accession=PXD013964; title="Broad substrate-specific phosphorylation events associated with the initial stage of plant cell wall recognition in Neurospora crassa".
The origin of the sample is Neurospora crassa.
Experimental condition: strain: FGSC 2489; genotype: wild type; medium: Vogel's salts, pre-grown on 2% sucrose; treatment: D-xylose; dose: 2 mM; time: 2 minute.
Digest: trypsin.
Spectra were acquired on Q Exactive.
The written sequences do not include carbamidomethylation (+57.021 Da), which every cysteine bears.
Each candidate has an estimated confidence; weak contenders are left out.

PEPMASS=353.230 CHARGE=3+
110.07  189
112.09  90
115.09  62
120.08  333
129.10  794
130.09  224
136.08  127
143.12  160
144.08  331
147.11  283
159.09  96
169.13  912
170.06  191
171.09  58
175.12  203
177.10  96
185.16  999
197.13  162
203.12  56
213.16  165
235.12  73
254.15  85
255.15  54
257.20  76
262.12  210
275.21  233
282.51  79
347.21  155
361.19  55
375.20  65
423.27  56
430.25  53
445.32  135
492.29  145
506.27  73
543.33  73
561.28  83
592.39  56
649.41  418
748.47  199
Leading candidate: LVPVGFGIKK
Estimated confidence: 99%
Chemical formula: C52H88N12O11; Explained intensity: 56%; Source protein: Elongation factor 1-beta (NCU06035, Q7S4F0); Residues: 183-192; Protein's organism: Neurospora crassa; Observed mass: 1056.668 Da; Order taken from the database: L1-V2, G7-I8
Peak identities:
m/z 147.11: y1
m/z 275.21: y2
m/z 445.32: y4
m/z 592.39: y5
m/z 649.41: y6
m/z 748.47: y7
m/z 423.27: y8++
m/z 282.51: y8+++
m/z 213.16: b2
m/z 129.10: y1-H2O
m/z 130.09: y1-NH3
m/z 257.20: y2-H2O
m/z 185.16: a2
m/z 254.15: internal-PVG
m/z 262.12: internal-GFG
m/z 361.19: internal-VGFG
m/z 375.20: internal-GFGI
m/z 120.08: imm(F)